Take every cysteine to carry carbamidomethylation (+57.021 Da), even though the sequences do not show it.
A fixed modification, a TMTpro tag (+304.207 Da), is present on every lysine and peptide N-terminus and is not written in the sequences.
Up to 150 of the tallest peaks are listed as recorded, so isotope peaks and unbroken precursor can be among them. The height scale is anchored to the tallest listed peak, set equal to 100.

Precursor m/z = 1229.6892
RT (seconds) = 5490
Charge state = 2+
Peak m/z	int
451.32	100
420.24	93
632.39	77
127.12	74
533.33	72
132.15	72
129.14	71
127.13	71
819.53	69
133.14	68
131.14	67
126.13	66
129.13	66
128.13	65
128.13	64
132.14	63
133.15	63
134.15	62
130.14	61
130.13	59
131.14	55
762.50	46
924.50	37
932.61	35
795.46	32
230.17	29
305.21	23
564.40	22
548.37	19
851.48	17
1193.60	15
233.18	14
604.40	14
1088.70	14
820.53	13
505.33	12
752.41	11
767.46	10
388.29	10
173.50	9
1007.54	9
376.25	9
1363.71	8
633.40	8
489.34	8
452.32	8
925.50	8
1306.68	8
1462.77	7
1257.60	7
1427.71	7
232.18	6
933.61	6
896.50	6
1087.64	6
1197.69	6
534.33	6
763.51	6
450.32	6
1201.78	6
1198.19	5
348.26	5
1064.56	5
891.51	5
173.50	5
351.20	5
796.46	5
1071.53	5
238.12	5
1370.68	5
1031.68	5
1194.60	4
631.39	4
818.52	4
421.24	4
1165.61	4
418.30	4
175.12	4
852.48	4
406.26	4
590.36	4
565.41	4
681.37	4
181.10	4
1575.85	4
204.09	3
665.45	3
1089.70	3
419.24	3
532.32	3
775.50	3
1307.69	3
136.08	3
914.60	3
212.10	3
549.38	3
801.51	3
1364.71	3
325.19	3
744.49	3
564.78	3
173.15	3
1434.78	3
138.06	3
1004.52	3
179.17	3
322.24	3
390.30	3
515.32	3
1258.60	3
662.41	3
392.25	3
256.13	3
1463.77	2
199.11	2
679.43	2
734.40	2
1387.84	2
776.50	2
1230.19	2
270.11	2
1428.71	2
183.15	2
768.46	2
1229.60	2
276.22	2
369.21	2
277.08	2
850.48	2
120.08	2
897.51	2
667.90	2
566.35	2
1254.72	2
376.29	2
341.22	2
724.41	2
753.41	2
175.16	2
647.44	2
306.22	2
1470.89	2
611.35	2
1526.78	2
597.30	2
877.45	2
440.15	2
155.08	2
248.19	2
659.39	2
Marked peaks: 126.13 reporter ion | 127.12 reporter ion | 127.13 reporter ion | 128.13 reporter ion | 128.13 reporter ion | 129.13 reporter ion | 129.14 reporter ion | 130.13 reporter ion | 130.14 reporter ion | 131.14 reporter ion | 131.14 reporter ion | 132.14 reporter ion | 132.15 reporter ion | 133.14 reporter ion | 133.15 reporter ion | 134.15 reporter ion | 136.08 Y immonium | 155.08 int GP | 181.10 int PT-H2O | 199.11 int PT | 238.12 int GPT-H2O | 256.13 int GPT | 277.08 int EM(ox) | 305.21 cleaved tag | 306.22 cleaved tag isotope | 369.21 int LGPT | 392.25 a1 | 420.24 b1 | 421.24 b1 isotope | 440.15 int YEM(ox) | 451.32 y1 | 452.32 y1 isotope | 505.33 a2 | 515.32 b2-H2O | 533.33 b2 | 534.33 b2 isotope | 564.40 y2 | 565.41 y2 isotope | 604.40 a3 | 632.39 b3 | 633.40 b3 isotope | 647.44 y3-H2O | 665.45 y3 | 744.49 y4-H2O | 762.50 y4 | 763.51 y4 isotope | 767.46 a4 | 768.46 a4 isotope | 795.46 b4 | 796.46 b4 isotope | 801.51 y5-H2O | 819.53 y5 | 820.53 y5 isotope | 896.50 a5 | 897.51 a5 isotope | 914.60 y6-H2O | 924.50 b5 | 925.50 b5 isotope | 932.61 y6 | 933.61 y6 isotope | 1007.54 b6-CH4SO | 1031.68 y7 | 1064.56 b7-CH4SO | 1071.53 b6 | 1088.70 y8 | 1089.70 y8 isotope | 1193.60 b8-CH4SO | 1194.60 b8-CH4SO isotope | 1197.69 precursor-CH4SO++ | 1198.19 precursor-CH4SO++ isotope | 1201.78 y9 | 1229.60 a8 | 1257.60 b8 | 1258.60 b8 isotope | 1306.68 b9-CH4SO | 1307.69 b9-CH4SO isotope | 1363.71 b10-CH4SO | 1364.71 b10-CH4SO isotope | 1370.68 b9 | 1387.84 y11 | 1427.71 b10 | 1428.71 b10 isotope | 1462.77 b11-CH4SO | 1463.77 b11-CH4SO isotope | 1470.89 y12-CH4SO | 1526.78 b11 | 1575.85 b12-CH4SO
Possible sequences: {"DIVYEM(ox)GELGVLGPTIK": "99%"}
Elemental formula: C99[13C]14H186N20[15N]4O33S
Monoisotopic mass: 2457.3686 Da
Matched intensity: 87%
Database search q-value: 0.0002
From protein: Glutaryl-CoA dehydrogenase, mitochondrial (Gcdh, A6IY64)
Position in protein: 104-120
Taxon: Rattus norvegicus
Stretches of unproven order: G7-E8

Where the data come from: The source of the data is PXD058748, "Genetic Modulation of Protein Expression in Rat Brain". The sample comes from Rattus norvegicus. Recorded for this sample: material: whole brain. The digest was prepared with trypsin. Instrument: Orbitrap Fusion, HCD.